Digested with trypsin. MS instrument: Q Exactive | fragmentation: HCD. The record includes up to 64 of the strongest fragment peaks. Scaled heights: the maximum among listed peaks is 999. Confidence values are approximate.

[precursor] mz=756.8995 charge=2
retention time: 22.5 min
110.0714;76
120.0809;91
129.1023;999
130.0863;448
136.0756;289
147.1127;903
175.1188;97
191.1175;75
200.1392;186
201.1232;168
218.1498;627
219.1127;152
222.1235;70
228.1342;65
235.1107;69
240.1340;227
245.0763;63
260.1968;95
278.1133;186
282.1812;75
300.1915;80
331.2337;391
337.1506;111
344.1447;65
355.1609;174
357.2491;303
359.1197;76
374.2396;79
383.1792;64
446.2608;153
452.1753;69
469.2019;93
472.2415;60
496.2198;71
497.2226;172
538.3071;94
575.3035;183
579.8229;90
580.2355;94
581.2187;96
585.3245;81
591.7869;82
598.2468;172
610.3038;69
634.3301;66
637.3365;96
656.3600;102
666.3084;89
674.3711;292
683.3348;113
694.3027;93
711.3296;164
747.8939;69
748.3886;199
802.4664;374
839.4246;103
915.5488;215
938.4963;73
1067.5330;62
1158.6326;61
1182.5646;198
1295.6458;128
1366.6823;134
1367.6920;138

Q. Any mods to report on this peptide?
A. Yes. The peptide carries the following: cyclisation to pyroglutamate on the N-terminus.

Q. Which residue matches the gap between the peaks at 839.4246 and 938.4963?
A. Gap of 99.0717 observed, consistent with residue mass 99.0684 for valine (V).

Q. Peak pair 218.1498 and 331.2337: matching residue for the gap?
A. Gap 113.0839: leucine or isoleucine (L/I), residue mass 113.0841.

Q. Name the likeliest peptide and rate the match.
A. (pyro)-QKDNEIKVEDLAK (99%)

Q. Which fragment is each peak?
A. y1 = 147.1127, y2 = 218.1498, y3 = 331.2337, y4 = 446.2608, y5 = 575.3035, y6 = 674.3711, y7 = 802.4664, y8 = 915.5488, y10 = 1158.6326, y10²⁺ = 579.8229, y11²⁺ = 637.3365, b2 = 240.1340, b3 = 355.1609, b4 = 469.2019, b5 = 598.2468, b6 = 711.3296, b7 = 839.4246, b8 = 938.4963, b9 = 1067.5330, b10 = 1182.5646, b10²⁺ = 591.7869, b11 = 1295.6458, b12 = 1366.6823, y1-H2O = 129.1023, y1-NH3 = 130.0863, y2-H2O = 200.1392, y2-NH3 = 201.1232, y6-H2O = 656.3600, b2-H2O = 222.1235, b3-H2O = 337.1506, b4-NH3 = 452.1753, b5-H2O = 580.2355, b5-NH3 = 581.2187, b6-NH3 = 694.3027, a6 = 683.3348, precursor-H2O²⁺ = 747.8939, precursor-NH3²⁺ = 748.3886, int. ED = 245.0763, int. VED = 344.1447, int. DNE = 359.1197, int. KVED = 472.2415, b12 isotope = 1367.6920

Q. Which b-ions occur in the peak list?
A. b2, b3, b4, b5, b6, b7, b8, b9, b10, b11 and b12.

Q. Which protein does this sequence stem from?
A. Alanine racemase (Cthe_2697, A3DIW7, Acetivibrio thermocellus), residues 344 to 356.